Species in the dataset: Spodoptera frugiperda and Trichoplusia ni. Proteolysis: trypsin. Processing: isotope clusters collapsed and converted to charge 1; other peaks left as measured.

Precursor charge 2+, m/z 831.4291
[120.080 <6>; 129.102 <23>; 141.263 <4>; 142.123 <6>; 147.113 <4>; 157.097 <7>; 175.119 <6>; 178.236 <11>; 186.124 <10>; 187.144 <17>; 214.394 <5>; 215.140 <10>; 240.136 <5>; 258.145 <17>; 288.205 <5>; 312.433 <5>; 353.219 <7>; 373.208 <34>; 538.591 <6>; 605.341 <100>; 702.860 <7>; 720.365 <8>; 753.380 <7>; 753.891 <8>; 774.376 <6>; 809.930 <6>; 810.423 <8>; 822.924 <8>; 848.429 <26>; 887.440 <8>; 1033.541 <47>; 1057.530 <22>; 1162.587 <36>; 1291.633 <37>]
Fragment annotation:
m/z 129.10: a1
m/z 157.10: b1
m/z 175.12: y1
m/z 186.12: internal GK
m/z 187.14: internal TL-CO
m/z 215.14: internal TL
m/z 240.14: b2-H2O
m/z 258.15: b2
m/z 353.22: b3-H2O
m/z 605.34: y5
m/z 702.86: y12 2+
m/z 720.37: y6
m/z 753.38: y13 2+
m/z 822.92: precursor-NH3 2+
m/z 848.43: y7
m/z 1033.54: y9
m/z 1162.59: y10
m/z 1291.63: y11
Rank 1: (carb)-ITLEEGKQDPVAYR
How sure: probable
Lower-ranked matches: n/a
Elemental formula: C72H116N20O25; Calculated mass: 1660.8420 Da; Cleavages seen: 9 of 13; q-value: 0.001; Neutral mass: 1660.844 Da; Stretches of unproven order: G6-K7, P10-Y13